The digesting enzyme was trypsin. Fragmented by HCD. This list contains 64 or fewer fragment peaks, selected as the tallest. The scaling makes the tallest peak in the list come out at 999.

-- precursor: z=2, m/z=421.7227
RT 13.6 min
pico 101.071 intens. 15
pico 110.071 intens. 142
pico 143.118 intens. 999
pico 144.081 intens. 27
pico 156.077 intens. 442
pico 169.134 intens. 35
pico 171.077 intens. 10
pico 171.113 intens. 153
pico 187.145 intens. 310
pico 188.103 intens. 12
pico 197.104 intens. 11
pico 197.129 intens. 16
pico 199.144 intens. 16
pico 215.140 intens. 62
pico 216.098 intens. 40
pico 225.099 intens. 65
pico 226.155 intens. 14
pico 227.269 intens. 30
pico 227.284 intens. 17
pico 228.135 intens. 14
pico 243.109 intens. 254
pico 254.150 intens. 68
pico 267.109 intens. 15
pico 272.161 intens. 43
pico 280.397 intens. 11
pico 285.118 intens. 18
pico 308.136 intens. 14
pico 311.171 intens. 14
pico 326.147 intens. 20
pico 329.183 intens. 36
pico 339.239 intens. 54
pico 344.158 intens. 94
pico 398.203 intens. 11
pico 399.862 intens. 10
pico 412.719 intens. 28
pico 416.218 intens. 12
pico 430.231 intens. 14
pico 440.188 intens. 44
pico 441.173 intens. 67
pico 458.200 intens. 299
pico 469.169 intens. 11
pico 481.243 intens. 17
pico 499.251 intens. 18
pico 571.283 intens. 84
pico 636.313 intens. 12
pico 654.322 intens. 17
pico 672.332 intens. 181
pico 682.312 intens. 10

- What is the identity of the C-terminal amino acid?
  Histidine (H)

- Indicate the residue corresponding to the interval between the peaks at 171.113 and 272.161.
  The observed gap, 101.048, agrees with the residue mass of threonine (T), 101.048.

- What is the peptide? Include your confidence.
  GITINTSH
P(correct): 99%
Alternative assignments: none

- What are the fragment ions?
  110.07: immonium H, 143.12: a(2), 156.08: y(1), 171.11: b(2), 187.15: internal IT-CO, 188.10: internal NT-CO, 197.13: internal IT-H2O, 215.14: internal IT, 216.10: internal NT, 225.10: y(2)-H2O, 228.14: internal IN, 243.11: y(2), 254.15: b(3)-H2O, 272.16: b(3), 311.17: internal TIN-H2O, 326.15: y(3)-H2O, 329.18: internal TIN, 344.16: y(3), 412.72: p-H2O^2+, 416.22: internal INTS, 430.23: internal TINT, 440.19: y(4)-H2O, 441.17: y(4)-NH3, 458.20: y(4), 571.28: y(5), 654.32: y(6)-H2O, 672.33: y(6)

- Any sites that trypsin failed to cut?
  Missed sites: 0.

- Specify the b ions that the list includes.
  b2 and b3.

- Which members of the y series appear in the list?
  y1, y2, y3, y4, y5 and y6.